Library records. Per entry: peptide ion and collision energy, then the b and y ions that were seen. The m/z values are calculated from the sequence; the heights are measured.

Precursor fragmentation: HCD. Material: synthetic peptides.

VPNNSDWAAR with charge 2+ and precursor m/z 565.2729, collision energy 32
175.119 10 y1+
197.128 13 b2+
246.156 5 y2+
317.193 8 y3+
503.272 16 y4+
515.739 100 y9++
618.299 11 y5+
705.331 24 y6+
819.374 21 y7+
933.417 34 y8+
1030.470 13 y9+

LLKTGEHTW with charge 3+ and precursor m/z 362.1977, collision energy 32
205.097 50 y1+
306.145 28 y2+
429.709 16 y7++
443.204 46 y3+
629.268 16 y5+
730.315 100 y6+
858.410 16 y7+

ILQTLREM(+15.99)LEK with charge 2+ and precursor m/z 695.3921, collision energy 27
147.113 77 y1+
227.175 49 b2+
276.155 38 y2+
355.234 26 b3+
389.239 17 y3+
456.282 11 b4+
501.276 17 b8++
518.279 3 y8++
536.275 13 y4+
557.818 9 b9++
582.308 100 y9++
622.339 11 b10++
638.850 76 y10++
665.317 9 y5+
725.467 12 b6+
821.419 16 y6+
854.509 19 b7+
934.503 11 y7+
1001.545 22 b8+
1035.550 46 y8+
1114.629 30 b9+
1163.609 48 y9+
1243.672 56 b10+

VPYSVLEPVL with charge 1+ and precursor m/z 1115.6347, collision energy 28
197.128 27 b2+
231.170 23 y2+
328.223 61 y3+
360.192 21 b3+
447.224 100 b4+
457.266 10 y4+
546.292 46 b5+
659.376 60 b6+
788.419 90 b7+

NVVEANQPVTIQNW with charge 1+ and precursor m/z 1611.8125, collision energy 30
205.097 6 y1+
214.119 32 b2+
313.187 43 b3+
319.140 17 y2+
442.230 45 b4+
447.199 24 y3+
513.267 37 b5+
627.310 33 b6+
661.330 9 y5+
755.368 100 b7+
852.421 10 b8+
857.452 86 y7+
951.489 14 b9+
1052.537 7 b10+

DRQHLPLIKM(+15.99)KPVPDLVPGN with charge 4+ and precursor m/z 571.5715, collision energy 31
133.061 22 y1+
190.082 9 y2+
269.130 9 b4++
272.135 1 b2+
287.135 100 y3+
325.191 1 b8+++
325.672 15 b5++
374.198 5 b6++
386.203 1 y4+
400.194 1 b3+
430.741 12 b7++
475.271 1 y13+++
487.283 4 b8++
524.973 1 b13+++
537.253 15 b4+
545.316 1 y15+++
551.330 2 b9++
557.324 1 b14+++
595.666 7 b15+++
628.697 3 y17+++
633.361 21 b16+++
650.337 24 b5+
666.384 22 b17+++
688.895 1 b11++
717.742 1 b19+++
737.422 1 b12++
786.956 7 b13++
860.474 1 b7+
892.996 2 b15++
942.542 1 y17++
949.538 5 b16++
973.558 2 b8+
999.072 2 b17++
1101.653 1 b9+

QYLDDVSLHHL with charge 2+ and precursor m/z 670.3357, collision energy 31
132.102 31 y1+
269.161 87 y2+
292.129 39 b2+
406.220 47 y3+
519.304 25 y4+
606.336 55 y5+
705.404 30 y6+
820.431 37 y7+
935.458 100 y8+
1048.542 61 y9+